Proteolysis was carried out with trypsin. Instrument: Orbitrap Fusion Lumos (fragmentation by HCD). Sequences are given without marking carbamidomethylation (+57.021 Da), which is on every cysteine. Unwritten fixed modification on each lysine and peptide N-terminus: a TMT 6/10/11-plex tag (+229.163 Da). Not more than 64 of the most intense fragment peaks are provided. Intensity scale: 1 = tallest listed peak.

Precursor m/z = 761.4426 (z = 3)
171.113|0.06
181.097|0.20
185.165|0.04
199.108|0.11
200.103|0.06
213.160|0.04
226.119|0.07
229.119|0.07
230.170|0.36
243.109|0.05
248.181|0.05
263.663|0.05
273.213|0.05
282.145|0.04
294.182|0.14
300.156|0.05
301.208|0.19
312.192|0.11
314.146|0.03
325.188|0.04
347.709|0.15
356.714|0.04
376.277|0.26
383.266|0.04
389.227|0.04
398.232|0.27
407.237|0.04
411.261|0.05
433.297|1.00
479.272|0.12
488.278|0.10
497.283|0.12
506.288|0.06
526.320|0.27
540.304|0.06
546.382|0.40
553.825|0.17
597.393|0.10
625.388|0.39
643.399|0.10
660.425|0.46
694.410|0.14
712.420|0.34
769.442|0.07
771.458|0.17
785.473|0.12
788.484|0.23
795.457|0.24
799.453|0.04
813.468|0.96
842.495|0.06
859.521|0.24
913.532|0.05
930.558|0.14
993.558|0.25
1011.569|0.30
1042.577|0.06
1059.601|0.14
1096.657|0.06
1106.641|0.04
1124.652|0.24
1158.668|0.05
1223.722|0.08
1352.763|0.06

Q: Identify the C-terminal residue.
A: K = lysine.

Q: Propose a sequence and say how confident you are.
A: APQVSTPTLVEAAQNLGK - confident, 99%

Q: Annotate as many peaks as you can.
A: y2+ = 433.30 | b6+ = 813.47 | y4+ = 660.43 | y3+ = 546.38 | b4+ = 625.39 | intact tag = 230.17 | b5+ = 712.42 | b8+ = 1011.57 | b3+ = 526.32 | y1+ = 376.28 | b8-H2O+ = 993.56 | b9+ = 1124.65 | y6+ = 859.52 | b6-H2O+ = 795.46 | y5+ = 788.48 | internal TP-H2O = 181.10 | b1+ = 301.21 | y5-NH3+ = 771.46 | internal PTL-H2O = 294.18 | y7+ = 930.56 | b5-H2O+ = 694.41 | y8+ = 1059.60 | a6+ = 785.47 | internal TP = 199.11 | internal PTL = 312.19 | a4+ = 597.39 | y4-NH3+ = 643.40 | b10+ = 1223.72 | internal VE = 229.12 | internal PQ = 226.12 | y8-NH3+ = 1042.58 | internal AQ = 200.10 | b11+ = 1352.76 | internal LG = 171.11 | a9+ = 1096.66 | y6-NH3+ = 842.50 | internal PTLVE = 540.30 | internal PTLV = 411.26 | internal TPT = 300.16 | y7-NH3+ = 913.53 | y9+ = 1158.67 | a1+ = 273.21 | internal QN = 243.11 | internal TPT-H2O = 282.15 | b9-H2O+ = 1106.64 | internal PQV = 325.19 | internal LV = 213.16 | internal LV-CO = 185.17 | internal AQN = 314.15

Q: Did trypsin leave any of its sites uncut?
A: Missed sites: 0.

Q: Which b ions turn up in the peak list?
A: b1, b3, b4, b5, b6, b8, b9, b10 and b11.